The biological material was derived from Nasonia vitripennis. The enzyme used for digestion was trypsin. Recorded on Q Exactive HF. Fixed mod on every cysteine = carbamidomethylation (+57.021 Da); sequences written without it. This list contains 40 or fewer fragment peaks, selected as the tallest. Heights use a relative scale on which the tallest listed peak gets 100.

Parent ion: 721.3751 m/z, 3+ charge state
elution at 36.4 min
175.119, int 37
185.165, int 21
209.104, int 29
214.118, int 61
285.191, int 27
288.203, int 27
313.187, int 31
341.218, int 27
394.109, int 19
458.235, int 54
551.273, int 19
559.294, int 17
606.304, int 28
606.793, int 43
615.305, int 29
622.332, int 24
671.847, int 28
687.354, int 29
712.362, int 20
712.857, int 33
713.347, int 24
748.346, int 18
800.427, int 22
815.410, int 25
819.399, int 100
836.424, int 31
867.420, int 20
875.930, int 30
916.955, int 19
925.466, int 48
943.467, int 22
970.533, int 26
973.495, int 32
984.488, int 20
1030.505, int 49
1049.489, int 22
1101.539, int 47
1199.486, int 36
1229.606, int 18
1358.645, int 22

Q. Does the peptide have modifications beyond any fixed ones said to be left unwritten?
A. No, none to report.

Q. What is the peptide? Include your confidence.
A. AAAVVAALHSEAQQQQQQQR, probability 0.99

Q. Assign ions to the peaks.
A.
y1 175.119
y4 559.294
y5 687.354
y6 815.410
y7 943.467
y11 1358.645
y12(2+) 748.346
y15(2+) 875.930
y16(2+) 925.466
b3 214.118
b4 313.187
y15-NH3(2+) 867.420
y16-NH3(2+) 916.955
a4 285.191
int AAVV 341.218